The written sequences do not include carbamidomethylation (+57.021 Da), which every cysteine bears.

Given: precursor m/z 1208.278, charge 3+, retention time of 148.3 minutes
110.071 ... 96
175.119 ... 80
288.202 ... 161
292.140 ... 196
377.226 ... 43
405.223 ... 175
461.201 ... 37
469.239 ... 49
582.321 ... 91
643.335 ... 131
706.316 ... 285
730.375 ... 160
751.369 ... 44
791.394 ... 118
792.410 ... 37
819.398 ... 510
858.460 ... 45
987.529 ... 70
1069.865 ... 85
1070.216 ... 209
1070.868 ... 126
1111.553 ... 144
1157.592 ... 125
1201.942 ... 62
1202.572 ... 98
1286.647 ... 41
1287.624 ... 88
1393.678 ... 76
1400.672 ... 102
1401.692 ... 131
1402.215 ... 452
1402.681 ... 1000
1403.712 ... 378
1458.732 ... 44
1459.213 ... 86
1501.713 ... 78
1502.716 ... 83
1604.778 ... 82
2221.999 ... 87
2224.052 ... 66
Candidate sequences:
* DGIEPGHIPGTVNIPFTDFLSQEGLEKSPEEIR selected as M+1 (confidence 90%)
PTMs: none
Molecular formula: C161H249N41O54
Theoretical neutral mass: 3620.7999 Da
Cleavages seen: 12 of 32
Observed mass: 3621.812 Da (M+1 peak)
Order not shown by the fragments: D1-H7, P9-N13, P15-L20, S21-Q22, E23-L25, P29-E31
Assigned peaks:
ion	m/z
y1 +R	175.119
y2 +I	288.202
y5 +PEE	643.335
y6 +S	730.375
y7 +K	858.460
y8 +E	987.529
y11 +EGL	1286.647
y13++ +SQ	751.369
y19++	1111.553
y25++	1402.215
y26++ +I	1458.732
b7	706.316
b8 +I	819.398
b13	1287.624
y25-NH3++	1393.678
precursor-H2O+++	1201.942
internal-PGH	292.140
internal-PGHI	405.223
internal-PFTD	461.201
internal-PGTVN	469.239
internal-PGTVNI	582.321
immonium H	110.071

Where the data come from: Origin (species): Homo sapiens. Sample details: strain: primary erythroid progenitor (CFU-E) cells; material: whole cell lysate; clinical group: healthy donor; treatment: unstimulated, growth factor deprived; method: label-free LC-MS/MS, Q Exactive. Proteins were proteolysed with trypsin. The peptide ions were fragmented by HCD.